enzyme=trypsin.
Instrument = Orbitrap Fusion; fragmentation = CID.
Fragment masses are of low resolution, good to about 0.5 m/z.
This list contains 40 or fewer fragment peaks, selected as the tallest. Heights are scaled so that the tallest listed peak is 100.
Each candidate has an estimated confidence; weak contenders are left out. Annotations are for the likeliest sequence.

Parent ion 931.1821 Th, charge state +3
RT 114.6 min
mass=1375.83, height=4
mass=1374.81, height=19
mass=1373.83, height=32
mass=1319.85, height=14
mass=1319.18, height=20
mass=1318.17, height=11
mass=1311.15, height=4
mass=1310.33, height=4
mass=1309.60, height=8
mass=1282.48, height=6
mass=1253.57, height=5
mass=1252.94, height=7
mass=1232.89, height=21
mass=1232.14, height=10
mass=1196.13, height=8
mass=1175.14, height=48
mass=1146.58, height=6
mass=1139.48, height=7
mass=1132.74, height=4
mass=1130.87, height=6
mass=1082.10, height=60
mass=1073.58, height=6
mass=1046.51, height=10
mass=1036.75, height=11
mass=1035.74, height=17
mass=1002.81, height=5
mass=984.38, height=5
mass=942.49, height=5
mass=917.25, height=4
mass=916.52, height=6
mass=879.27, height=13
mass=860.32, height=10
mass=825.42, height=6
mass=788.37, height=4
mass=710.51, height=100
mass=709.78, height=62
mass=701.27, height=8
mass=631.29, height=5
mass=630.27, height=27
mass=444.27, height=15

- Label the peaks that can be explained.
  y8+ = 825.42, y10+ +PL = 1035.74, y14++ = 709.78, y18++ = 860.32, y19++ +L = 916.52, y21++ +AT = 1002.81, y22++ +S = 1046.51, y23++ +A = 1082.10, y24++ +D = 1139.48, y25++ +A = 1175.14, y26++ +D = 1232.14, b2+ +(tmt)-VD = 444.27, b4+ +AD = 630.27, b5+ +A = 701.27, b6+ +S = 788.37, b9+ +ATL = 1073.58, b13+ = 1373.83, b17++ = 879.27, b25++ = 1252.94, b8-H2O+ = 942.49, b4+ isotope = 631.29, y10+ isotope = 1036.75, b13+ isotope = 1374.81

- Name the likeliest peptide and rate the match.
  (tmt)-VDADASATLGGADGAVRPLPAGVVNIR - very strong, 99%